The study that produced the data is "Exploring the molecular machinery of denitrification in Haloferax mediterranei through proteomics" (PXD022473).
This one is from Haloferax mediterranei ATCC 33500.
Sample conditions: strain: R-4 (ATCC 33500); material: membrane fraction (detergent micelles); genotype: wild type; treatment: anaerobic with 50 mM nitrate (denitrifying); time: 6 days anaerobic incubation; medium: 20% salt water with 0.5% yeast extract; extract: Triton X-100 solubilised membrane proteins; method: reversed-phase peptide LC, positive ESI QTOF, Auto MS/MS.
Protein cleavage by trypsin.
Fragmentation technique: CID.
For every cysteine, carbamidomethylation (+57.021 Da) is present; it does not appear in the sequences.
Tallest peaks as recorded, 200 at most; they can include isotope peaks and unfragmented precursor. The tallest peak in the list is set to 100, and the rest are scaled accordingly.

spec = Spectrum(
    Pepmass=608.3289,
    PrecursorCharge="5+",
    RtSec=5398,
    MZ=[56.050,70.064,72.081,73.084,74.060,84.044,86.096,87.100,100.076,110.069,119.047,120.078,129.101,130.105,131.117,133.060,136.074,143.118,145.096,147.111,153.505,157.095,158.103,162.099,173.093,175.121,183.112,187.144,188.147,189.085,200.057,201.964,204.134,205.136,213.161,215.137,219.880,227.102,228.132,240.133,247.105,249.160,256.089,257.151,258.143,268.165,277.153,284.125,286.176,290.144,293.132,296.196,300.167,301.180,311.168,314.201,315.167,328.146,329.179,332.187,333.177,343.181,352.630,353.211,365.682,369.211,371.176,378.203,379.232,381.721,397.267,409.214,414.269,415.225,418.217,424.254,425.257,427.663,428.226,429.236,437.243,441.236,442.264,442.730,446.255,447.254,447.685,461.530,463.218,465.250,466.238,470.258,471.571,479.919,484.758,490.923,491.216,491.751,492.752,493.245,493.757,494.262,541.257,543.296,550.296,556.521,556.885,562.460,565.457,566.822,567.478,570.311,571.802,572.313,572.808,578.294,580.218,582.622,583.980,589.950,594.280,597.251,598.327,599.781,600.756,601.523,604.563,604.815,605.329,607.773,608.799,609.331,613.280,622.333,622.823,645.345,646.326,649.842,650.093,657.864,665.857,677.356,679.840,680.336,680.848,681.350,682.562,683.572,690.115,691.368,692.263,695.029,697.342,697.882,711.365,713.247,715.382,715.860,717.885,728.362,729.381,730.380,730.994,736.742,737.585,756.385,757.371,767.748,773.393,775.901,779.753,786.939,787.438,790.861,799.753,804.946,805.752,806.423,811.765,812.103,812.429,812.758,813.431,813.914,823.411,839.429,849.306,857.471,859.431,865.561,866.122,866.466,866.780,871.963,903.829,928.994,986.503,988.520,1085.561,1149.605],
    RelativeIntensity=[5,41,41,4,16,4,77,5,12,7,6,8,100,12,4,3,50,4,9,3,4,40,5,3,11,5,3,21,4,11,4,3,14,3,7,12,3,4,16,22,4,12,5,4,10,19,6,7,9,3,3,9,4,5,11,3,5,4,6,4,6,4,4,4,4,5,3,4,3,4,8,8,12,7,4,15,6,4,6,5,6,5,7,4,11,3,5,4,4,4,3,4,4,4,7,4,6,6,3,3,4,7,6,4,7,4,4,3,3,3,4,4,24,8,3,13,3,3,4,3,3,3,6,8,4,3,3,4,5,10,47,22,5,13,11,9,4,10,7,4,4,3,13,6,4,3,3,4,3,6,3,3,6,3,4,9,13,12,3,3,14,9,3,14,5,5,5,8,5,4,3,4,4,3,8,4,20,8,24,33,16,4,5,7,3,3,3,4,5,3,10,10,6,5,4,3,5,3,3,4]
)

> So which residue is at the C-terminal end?
K = lysine.

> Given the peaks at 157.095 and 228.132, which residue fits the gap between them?
Here the gap is 71.037, a match for alanine (A) with its residue mass of 71.037.

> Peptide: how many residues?
29 residues in total.

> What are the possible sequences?
GVATLYPETIHIVTLADTGVEKPADLEGK (confidence 99%)

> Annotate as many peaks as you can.
| m/z | ion |
|---|---|
| 70.064 | imm(P) |
| 72.081 | imm(V) |
| 73.084 | imm(V) isotope |
| 74.060 | y1++ |
| 84.044 | imm(E-H2O) |
| 86.096 | imm(L/I) |
| 87.100 | imm(L/I) isotope |
| 110.069 | imm(H) |
| 129.101 | a2 |
| 130.105 | a2 isotope |
| 136.074 | imm(Y) |
| 145.096 | internal AT-CO |
| 147.111 | y1 |
| 157.095 | b2 |
| 173.093 | internal AT |
| 187.144 | internal TL-CO |
| 188.147 | internal TL-CO isotope |
| 204.134 | y2 |
| 205.136 | y2 isotope |
| 213.161 | internal IV |
| 215.137 | internal TL |
| 227.102 | internal PE |
| 228.132 | b3 |
| 240.133 | internal EK-H2O |
| 249.160 | internal LY-CO |
| 258.143 | internal EK |
| 268.165 | internal ATL-H2O |
| 277.153 | internal LY |
| 284.125 | internal PAD |
| 286.176 | internal ATL |
| 311.168 | b4-H2O |
| 315.167 | y3-H2O |
| 329.179 | b4 |
| 333.177 | y3 |
| 378.203 | internal TLY |
| 414.269 | a5 |
| 415.225 | y12+++ |
| 424.254 | b5-H2O |
| 425.257 | b5-H2O isotope |
| 429.236 | y8++ |
| 441.236 | internal PETI |
| 442.264 | b5 |
| 446.255 | y4 |
| 447.254 | y4 isotope |
| 484.758 | y9-H2O++ |
| 493.757 | y9++ |
| 543.296 | y10++ |
| 571.802 | y11++ |
| 578.294 | internal PETIH |
| 605.329 | b6 |
| 622.333 | y12++ |
| 679.840 | y13++ |
| 680.336 | y13++ isotope |
| 697.882 | b13++ |
| 711.365 | y7-H2O |
| 729.381 | y7 |
| 730.380 | y7 isotope |
| 804.946 | b15++ |
| 811.765 | y23+++ |
| 812.103 | y23+++ isotope |
| 813.914 | y16-NH3++ |
| 857.471 | y8 |
| 866.122 | y24+++ |
| 871.963 | y17++ |
| 903.829 | y25+++ |
| 986.503 | y9 |
| 988.520 | y19-NH3++ |
| 1085.561 | y10 |

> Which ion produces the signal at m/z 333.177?
The ion y3 gives the peak at m/z 333.177; it corresponds to the last 3 residues (EGK), charge 1+.

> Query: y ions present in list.
y1, y2, y3, y4, y7, y8, y9, y10, y11, y12, y13, y17, y23, y24 and y25.